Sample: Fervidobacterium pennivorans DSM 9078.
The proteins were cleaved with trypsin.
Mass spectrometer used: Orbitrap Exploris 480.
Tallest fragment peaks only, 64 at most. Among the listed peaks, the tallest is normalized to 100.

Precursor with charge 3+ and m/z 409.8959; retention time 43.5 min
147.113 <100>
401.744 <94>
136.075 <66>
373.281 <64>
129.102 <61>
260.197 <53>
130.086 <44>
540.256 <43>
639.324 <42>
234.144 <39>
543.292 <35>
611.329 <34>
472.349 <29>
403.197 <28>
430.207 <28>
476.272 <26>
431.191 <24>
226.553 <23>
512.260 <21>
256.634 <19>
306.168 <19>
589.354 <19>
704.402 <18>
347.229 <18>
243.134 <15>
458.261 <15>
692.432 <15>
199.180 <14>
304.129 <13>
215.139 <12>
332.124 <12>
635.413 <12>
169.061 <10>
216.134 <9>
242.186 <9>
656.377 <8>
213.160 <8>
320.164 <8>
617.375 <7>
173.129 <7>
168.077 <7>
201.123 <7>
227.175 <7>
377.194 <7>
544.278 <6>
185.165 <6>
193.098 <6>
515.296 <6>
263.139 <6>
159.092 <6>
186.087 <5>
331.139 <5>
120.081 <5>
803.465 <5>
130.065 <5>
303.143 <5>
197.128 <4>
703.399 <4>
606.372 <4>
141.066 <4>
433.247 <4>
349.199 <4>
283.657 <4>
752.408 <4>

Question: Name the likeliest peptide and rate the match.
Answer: YRGYVIELSK
Estimated confidence: 0.99

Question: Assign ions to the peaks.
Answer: 147.113 (y1), 136.075 (imm. Y), 129.102 (y1-18), 130.086 (y1-17), 540.256 (b4), 639.324 (b5), 234.144 (y2), 611.329 (a5), 476.272 (y4), 512.260 (a4), 589.354 (y5), 347.229 (y3), 458.261 (y4-18), 216.134 (y2-18), 320.164 (b5^2), 377.194 (b3), 303.143 (b2-17), 433.247 (GYVI internal), 349.199 (a3), 752.408 (b6)

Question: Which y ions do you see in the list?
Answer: y1, y2, y3, y4 and y5.

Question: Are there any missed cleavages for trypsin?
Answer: 1 found, after R2.

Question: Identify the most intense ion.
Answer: Peak m/z 147.113 -> y1: the last residue (K), charge 1+.

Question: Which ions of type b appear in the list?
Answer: b3, b4, b5 and b6.